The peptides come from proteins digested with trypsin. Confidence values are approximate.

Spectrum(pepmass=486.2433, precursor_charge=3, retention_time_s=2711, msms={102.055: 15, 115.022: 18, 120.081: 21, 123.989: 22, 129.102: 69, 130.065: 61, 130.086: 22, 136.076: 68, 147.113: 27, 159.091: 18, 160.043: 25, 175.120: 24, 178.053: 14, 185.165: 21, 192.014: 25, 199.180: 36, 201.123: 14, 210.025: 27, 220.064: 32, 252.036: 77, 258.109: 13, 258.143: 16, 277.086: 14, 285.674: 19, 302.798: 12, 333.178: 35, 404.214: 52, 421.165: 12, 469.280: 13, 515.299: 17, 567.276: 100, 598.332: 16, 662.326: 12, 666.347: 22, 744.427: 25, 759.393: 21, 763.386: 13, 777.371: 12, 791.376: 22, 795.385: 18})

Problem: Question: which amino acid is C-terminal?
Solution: K = lysine.

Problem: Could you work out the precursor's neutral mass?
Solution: 1455.708 Da = 3 × (m/z − 1.00728).

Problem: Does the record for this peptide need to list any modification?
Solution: The answer is yes: oxidation on M5.

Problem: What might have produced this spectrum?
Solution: KISWM(ox)EVYAGEK (prob. 99%)

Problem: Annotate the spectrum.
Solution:
102.055	immonium E
129.102	y1-H2O+
130.086	y1-NH3+
136.076	immonium Y
147.113	y1+
159.091	immonium W
201.123	internal-IS
258.109	internal-AGE
258.143	y2-H2O+
277.086	internal-M(ox)E
333.178	y3+
404.214	y4+
515.299	b4+
567.276	y5+
598.332	b5-CH4SO+
662.326	b5+
666.347	y6+
777.371	y7-H2O+
791.376	b6+
795.385	y7+

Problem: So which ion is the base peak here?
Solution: The identity of the m/z 567.276 peak is y5+: the last 5 residues (YAGEK), charge 1+.

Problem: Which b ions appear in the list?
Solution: b4, b5 and b6.

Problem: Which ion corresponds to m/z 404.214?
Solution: m/z 404.214: y4+, the last 4 residues (AGEK), charge 1+.

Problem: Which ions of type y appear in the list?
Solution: y1, y3, y4, y5, y6 and y7.